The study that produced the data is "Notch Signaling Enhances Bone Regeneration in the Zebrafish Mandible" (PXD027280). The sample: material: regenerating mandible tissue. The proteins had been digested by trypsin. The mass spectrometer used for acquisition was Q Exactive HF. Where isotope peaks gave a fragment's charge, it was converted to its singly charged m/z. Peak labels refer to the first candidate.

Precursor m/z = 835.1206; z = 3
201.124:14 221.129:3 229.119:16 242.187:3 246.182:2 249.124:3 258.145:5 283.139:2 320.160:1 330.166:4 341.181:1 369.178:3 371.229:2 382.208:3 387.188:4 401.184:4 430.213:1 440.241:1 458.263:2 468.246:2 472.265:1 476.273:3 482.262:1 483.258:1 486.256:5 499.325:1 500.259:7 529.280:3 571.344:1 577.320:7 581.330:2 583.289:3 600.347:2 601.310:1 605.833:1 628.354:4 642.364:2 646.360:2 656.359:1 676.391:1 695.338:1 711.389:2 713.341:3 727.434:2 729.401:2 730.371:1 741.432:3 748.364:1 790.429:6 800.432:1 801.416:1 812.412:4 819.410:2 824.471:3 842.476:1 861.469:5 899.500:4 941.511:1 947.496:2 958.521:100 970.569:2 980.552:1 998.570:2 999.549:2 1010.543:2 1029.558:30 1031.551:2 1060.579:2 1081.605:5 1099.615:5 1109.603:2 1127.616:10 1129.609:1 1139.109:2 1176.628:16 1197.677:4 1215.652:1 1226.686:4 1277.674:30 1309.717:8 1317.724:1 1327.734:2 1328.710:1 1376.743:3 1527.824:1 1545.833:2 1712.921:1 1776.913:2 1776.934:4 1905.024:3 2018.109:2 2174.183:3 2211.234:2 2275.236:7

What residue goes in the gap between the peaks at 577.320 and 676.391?
The gap equals 99.071 and corresponds to valine (V), which has a residue mass of 99.068.

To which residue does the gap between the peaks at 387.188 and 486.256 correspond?
The residue mass of valine (V) is 99.068, which matches the gap of 99.068.

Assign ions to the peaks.
* 201.124 = a2
* 221.129 = internal TF-CO
* 229.119 = b2
* 242.187 = internal LK
* 246.182 = y2
* 249.124 = internal TF
* 258.145 = internal TGV
* 283.139 = internal PAN
* 320.160 = internal TFA
* 330.166 = b3
* 369.178 = b4-H2O
* 371.229 = internal TGVL
* 382.208 = internal PANV
* 387.188 = b4
* 401.184 = internal PGM[+15.9949]V
* 430.213 = internal KPGM[+15.9949]
* 458.263 = y4-H2O
* 468.246 = b5-H2O
* 476.273 = y4
* 483.258 = internal PANVT
* 486.256 = b5
* 577.320 = y5
* 581.330 = b6-H2O
* 676.391 = y6
* 727.434 = b7
* 790.429 = y7
* 861.469 = y8
* 958.521 = y9
* 1010.543 = b10-H2O
* 1029.558 = y10
* 1099.615 = a11
* 1109.603 = b11-H2O
* 1127.616 = b11
* 1176.628 = y11
* 1226.686 = b12
* 1277.674 = y12
* 1309.717 = b13-H2O
* 1327.734 = b13
* 1376.743 = y13
* 1527.824 = b15-H2O
* 1545.833 = b15
* 1712.921 = y17-CH4SO
* 1776.913 = y17
* 1905.024 = y18
* 2018.109 = y19
* 2174.183 = y21
* 2211.234 = y22-CH4SO
* 2275.236 = y22

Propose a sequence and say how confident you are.
VETGVLKPGM[+15.9949]VVTFAPANVTTEVK 95%

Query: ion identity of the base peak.
The ion observed at m/z 958.521 is y9. It represents the last 9 residues (PANVTTEVK), charge 1+.

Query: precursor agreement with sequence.
From the calculated m/z, 835.1207, an error of -0.2 ppm follows.

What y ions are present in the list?
y2, y4, y5, y6, y7, y8, y9, y10, y11, y12, y13, y17, y18, y19, y21 and y22.